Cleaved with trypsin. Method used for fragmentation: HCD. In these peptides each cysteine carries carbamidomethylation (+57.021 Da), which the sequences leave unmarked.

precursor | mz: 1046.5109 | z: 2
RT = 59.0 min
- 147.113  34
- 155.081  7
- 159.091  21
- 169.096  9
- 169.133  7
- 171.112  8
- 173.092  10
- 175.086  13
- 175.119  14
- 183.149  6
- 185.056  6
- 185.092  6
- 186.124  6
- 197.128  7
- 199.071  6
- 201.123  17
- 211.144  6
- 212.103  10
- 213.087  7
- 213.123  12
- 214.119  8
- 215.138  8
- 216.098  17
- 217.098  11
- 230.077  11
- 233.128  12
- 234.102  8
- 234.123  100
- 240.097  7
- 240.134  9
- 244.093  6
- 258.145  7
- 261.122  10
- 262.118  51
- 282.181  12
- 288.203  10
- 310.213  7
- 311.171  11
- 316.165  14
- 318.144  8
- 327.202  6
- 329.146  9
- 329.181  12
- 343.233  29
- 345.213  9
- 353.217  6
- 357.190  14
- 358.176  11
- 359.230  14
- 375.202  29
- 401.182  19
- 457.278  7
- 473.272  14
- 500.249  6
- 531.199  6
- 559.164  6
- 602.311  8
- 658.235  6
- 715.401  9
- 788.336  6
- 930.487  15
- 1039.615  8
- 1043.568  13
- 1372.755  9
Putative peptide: NFLSGSDDNVISQIENP(ox)VK [70%] or anything else [30%]
Fragment annotation: 234.123: a2+, 262.118: b2+, 147.113: y1+, 375.202: b3+, 930.487: y8+, 359.230: y3+, 357.190: b3-H2O+, 473.272: y4+, 1043.568: y9+, 329.181: ISQ internal, 358.176: b3-NH3+, 311.171: ISQ-H2O internal, 240.134: LSG-H2O internal, 329.146: DNV internal, 715.401: y6+, 602.311: y5+, 258.145: LSG internal, 327.202: NVI internal